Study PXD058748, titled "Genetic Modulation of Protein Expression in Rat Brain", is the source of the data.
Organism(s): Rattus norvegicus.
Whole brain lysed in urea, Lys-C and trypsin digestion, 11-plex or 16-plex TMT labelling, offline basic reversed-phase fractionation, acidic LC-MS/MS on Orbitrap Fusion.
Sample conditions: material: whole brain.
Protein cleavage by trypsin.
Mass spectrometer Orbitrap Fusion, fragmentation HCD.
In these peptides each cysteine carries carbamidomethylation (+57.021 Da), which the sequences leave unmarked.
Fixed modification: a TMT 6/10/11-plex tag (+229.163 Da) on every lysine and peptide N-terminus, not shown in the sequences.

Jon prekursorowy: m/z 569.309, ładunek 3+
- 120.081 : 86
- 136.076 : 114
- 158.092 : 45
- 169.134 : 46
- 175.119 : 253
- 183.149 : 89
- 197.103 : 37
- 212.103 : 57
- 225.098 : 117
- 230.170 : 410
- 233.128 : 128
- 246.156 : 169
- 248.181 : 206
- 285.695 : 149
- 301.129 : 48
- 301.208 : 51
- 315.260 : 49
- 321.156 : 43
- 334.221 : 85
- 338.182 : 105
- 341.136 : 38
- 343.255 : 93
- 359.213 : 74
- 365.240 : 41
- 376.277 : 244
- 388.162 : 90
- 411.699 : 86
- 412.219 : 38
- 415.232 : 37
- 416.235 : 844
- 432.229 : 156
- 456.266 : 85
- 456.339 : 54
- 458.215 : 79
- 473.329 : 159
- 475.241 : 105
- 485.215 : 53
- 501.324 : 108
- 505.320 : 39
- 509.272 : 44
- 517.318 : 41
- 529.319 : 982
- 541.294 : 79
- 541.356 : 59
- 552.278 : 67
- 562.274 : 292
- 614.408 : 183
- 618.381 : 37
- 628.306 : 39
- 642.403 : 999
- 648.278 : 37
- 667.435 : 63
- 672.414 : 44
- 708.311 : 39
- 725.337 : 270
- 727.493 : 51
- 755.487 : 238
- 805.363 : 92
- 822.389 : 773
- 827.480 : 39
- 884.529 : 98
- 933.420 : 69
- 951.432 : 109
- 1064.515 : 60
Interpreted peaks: 175.119: y1 +R, 338.182: y2 +Y, 475.241: y3 +H, 562.274: y4 +S, 725.337: y5 +Y, 822.389: y6 +P, 411.699: y6++, 951.432: y7 +E, 1064.515: y8 +L, 301.208: b1 +A, 416.235: b2 +D, 529.319: b3 +L, 642.403: b4 +L, 755.487: b5 +L, 884.529: b6 +E, 158.092: y1-NH3, 321.156: y2-NH3, 458.215: y3-NH3, 708.311: y5-NH3, 805.363: y6-NH3, 933.420: y7-H2O, 501.324: a3, 614.408: a4, 727.493: a5, 197.103: int SH-CO, 225.098: int SH, 301.129: int HY, 388.162: int YSH, 485.215: int PYSH, 648.278: int PYSHY, 136.076: Imm-Y, 230.170: cleaved tag
Match: ADLLLEPYSHYR
Confidence: secure, 99%
Chemical formula: C76[13C]4H121N18[15N]O22 | Bonds covered: 11 of 11 | Order not shown by the fragments: none